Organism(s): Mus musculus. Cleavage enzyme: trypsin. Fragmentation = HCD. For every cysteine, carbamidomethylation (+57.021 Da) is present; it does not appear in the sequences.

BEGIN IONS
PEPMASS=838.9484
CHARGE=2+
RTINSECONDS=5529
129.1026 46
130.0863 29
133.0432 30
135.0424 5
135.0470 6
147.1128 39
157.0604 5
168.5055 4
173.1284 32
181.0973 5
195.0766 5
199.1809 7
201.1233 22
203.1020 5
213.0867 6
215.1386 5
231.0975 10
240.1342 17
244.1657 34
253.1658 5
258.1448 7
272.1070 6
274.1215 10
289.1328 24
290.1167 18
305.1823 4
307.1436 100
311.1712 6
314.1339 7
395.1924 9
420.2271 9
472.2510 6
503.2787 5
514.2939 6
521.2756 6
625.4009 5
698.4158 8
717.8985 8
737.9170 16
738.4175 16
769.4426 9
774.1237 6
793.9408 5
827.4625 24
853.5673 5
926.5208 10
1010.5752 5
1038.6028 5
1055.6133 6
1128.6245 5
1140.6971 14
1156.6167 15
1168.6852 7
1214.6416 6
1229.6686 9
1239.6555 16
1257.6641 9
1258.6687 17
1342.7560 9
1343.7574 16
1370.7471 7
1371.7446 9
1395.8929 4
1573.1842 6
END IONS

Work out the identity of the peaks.
y2 = 307.1436, y1-H2O = 129.1026, y1 = 147.1128, internal VT-CO = 173.1284, imm(C(cam)) = 133.0432, y1-NH3 = 130.0863, y2-H2O = 289.1328, b7 = 827.4625, internal VT = 201.1233, y2-NH3 = 290.1167, b11-H2O = 1239.6555, y12++ isotope = 738.4175, y12++ = 737.9170, b10 = 1156.6167, internal IC = 274.1215, b8 = 926.5208, internal TE = 231.0975, a11 = 1229.6686, y3 = 420.2271, a12 = 1342.7560, b12 isotope = 1371.7446, b11 = 1257.6641, b6 = 698.4158, b12 = 1370.7471, y4 = 521.2756, b4 = 472.2510, b9++ = 514.2939, internal TE-H2O = 213.0867, internal TI = 215.1386, a10 = 1128.6245, internal TE-CO = 203.1020

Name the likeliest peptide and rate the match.
#1 SDLRLIEVTETICK 0.99

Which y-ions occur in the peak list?
y1, y2, y3, y4 and y12.

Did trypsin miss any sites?
The peptide has 1, after R4.